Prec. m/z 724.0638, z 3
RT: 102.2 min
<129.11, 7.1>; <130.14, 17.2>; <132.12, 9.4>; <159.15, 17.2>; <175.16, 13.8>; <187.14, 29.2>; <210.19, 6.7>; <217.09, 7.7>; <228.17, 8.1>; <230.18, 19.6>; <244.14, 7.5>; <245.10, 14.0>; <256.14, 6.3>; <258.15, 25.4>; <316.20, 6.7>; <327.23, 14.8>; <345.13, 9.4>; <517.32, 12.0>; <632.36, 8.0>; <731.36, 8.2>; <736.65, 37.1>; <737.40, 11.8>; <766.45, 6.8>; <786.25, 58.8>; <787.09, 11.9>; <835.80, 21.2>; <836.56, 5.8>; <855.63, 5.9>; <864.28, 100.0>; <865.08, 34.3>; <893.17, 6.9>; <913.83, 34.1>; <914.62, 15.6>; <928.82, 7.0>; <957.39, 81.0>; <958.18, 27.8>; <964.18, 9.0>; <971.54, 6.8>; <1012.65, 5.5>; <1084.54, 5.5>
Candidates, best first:
  AWSVGVVGNAAEVFPELLRR | 0.90
Elemental formula: C99H156N28O27 | Theoretical neutral mass: 2169.1695 Da | Precursor mass error: +0.0 ppm | Bond coverage: 6 of 19 | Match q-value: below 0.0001 | Neutral mass: 2169.170 Da | Residues whose order the peaks leave open: A1-W2, V4-G5, G8-R19
Interpreted peaks:
<129.11, 7.1> <?>; <130.14, 17.2> <?>; <132.12, 9.4> <?>; <159.15, 17.2> <Imm-W>; <175.16, 13.8> <y1>; <187.14, 29.2> <?>; <210.19, 6.7> <?>; <217.09, 7.7> <?>; <228.17, 8.1> <?>; <230.18, 19.6> <a2>; <244.14, 7.5> <?>; <245.10, 14.0> <?>; <256.14, 6.3> <?>; <258.15, 25.4> <b2>; <316.20, 6.7> <?>; <327.23, 14.8> <b3-H2O>; <345.13, 9.4> <b3>; <517.32, 12.0> <?>; <632.36, 8.0> <?>; <731.36, 8.2> <?>; <736.65, 37.1> <y13++>; <737.40, 11.8> <?>; <766.45, 6.8> <y6-NH3>; <786.25, 58.8> <y14++>; <787.09, 11.9> <?>; <835.80, 21.2> <y15++>; <836.56, 5.8> <?>; <855.63, 5.9> <?>; <864.28, 100.0> <y16++ or b17++>; <865.08, 34.3> <?>; <893.17, 6.9> <?>; <913.83, 34.1> <y17++>; <914.62, 15.6> <?>; <928.82, 7.0> <?>; <957.39, 81.0> <y18++>; <958.18, 27.8> <?>; <964.18, 9.0> <?>; <971.54, 6.8> <?>; <1012.65, 5.5> <?>; <1084.54, 5.5> <?>

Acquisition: The sample was prepared from Mycolicibacterium smegmatis. Conditions of this sample: material: whole cells; medium: Middlebrook 7H9; time: mid-exponential phase (OD600 0.8); genotype: wild type. Digestion was done with trypsin. Measured on Orbitrap Fusion. The fragment scans are low resolution (about ±0.5 m/z).